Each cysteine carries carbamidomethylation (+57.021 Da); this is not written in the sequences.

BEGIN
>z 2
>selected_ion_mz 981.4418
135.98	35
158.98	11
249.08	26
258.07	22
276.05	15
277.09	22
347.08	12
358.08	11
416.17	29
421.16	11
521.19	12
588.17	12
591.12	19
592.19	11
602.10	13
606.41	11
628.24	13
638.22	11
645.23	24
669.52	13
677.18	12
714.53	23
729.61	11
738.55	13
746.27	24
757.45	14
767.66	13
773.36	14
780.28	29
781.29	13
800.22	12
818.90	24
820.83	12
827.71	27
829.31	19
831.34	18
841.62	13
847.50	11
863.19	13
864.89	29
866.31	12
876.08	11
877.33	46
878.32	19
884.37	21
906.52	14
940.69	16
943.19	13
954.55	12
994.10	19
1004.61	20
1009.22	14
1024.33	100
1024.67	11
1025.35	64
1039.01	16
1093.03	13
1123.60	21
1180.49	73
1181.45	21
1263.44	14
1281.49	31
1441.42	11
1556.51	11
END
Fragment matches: 416.17 y3+, 588.17 y5+, 645.23 y6+, 746.27 y7+, 877.33 y8+, 1024.33 y9+, 1123.60 y10+, 1180.49 y11+, 1281.49 y12+, 1556.51 y14+, 277.09 b2+, 521.19 b4+, 628.24 y6-NH3+, 249.08 a2+, 878.32 y8+ isotope, 1181.45 y11+ isotope
Assignment: YLEDCTGVFMTGGDQLR
Estimated confidence: confident
Modifications: only the fixed ones | Molecular formula: C83H128N22O29S2 | Precursor error: +1.6 ppm | Backbone bonds with an ion: 12 of 16 | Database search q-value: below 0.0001 | From protein: Cyanophycinase (Tery_1964, Q113V8) | Protein positions: 100-116 | Protein's organism: Trichodesmium erythraeum | Order not shown by the fragments: Y1-L2, G13-D14, Q15-R17

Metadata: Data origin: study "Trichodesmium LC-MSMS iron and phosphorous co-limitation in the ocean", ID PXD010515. Species: Trichodesmium erythraeum IMS101. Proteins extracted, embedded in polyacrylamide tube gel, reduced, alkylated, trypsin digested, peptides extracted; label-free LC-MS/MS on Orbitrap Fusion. The sample: strain: IMS101. Protease: trypsin. The peptides were measured on Orbitrap Fusion. Expect fragment mass errors of up to 0.5 m/z.